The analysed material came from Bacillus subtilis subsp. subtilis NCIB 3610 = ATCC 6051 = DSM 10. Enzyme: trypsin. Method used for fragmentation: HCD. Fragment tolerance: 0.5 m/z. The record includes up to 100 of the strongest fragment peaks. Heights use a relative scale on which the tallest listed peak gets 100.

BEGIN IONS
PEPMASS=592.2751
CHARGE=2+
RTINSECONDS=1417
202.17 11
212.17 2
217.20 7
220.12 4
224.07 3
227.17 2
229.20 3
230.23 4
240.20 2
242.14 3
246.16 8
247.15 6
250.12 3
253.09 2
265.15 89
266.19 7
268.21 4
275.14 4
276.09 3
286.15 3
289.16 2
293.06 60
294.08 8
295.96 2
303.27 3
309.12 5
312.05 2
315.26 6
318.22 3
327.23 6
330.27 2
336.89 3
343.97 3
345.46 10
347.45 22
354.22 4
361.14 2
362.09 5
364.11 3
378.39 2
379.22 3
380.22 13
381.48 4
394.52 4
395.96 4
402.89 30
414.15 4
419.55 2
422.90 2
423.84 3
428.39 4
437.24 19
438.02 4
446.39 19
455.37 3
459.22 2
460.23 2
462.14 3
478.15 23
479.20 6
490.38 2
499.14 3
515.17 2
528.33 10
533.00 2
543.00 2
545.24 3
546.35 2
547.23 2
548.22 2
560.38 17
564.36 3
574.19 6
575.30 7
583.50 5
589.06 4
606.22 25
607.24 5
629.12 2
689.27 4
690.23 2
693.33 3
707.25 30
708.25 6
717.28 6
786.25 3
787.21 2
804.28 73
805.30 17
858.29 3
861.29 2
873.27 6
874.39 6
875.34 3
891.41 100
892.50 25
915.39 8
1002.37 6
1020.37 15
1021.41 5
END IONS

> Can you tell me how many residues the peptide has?
Length: 10 residues.

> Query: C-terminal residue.
Arginine, written R.

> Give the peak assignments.
246.16 is y2, 265.15 is a2, 293.06 is b2, 362.09 is b3-H2O, 380.22 is b3, 402.89 is y7^2, 437.24 is y8-H2O^2, 446.39 is y8^2, 459.22 is b4-H2O, 478.15 is y4, 479.20 is y4 iso1, 606.22 is y5, 607.24 is y5 iso1, 707.25 is y6, 708.25 is y6 iso1, 804.28 is y7, 805.30 is y7 iso1, 891.41 is y8, 892.50 is y8 iso1, 1002.37 is y9-H2O, 1020.37 is y9, 1021.41 is y9 iso1

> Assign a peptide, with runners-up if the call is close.
YESPTQMTAR
Confidence: secure, 99%

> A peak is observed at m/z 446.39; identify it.
The signal at m/z 446.39 is annotated y8^2: the last 8 residues (SPTQMTAR), charge 2+.

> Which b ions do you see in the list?
b2 and b3.

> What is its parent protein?
Biotin biosynthesis cytochrome P450 (bioI, P53554), residues 278 to 287.